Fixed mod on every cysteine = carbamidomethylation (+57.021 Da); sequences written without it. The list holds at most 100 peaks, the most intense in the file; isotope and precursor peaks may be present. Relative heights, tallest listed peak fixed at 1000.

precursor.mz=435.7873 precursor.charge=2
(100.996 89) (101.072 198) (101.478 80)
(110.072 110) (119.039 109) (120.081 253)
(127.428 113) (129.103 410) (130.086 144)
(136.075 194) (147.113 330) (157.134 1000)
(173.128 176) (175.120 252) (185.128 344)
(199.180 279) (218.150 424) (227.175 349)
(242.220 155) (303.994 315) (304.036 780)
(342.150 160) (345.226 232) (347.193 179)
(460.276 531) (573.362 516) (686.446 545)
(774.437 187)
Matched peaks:
- y(1)-H2O, 129.10
- y(1)-NH3, 130.09
- y(1), 147.11
- a(2), 157.13
- b(2), 185.13
- internal LL-CO, 199.18
- y(2), 218.15
- internal LL, 227.18
- y(3), 347.19
- y(4), 460.28
- y(5), 573.36
- y(6), 686.45
Rank 1: ALLLLEAK
Assignment confidence: 99%
Elemental formula: C41H75N9O11 | Monoisotopic mass: 869.5586 Da | Bonds covered: 6 of 7 | Precursor neutral mass: 869.560 Da

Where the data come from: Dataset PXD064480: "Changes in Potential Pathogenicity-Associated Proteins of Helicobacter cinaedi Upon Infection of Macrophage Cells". The sample derives from Helicobacter cinaedi CCUG 18818 = ATCC BAA-847. Sample details: strain: ATCC BAA-847. Proteolysis: trypsin. Which instrument? Q Exactive HF.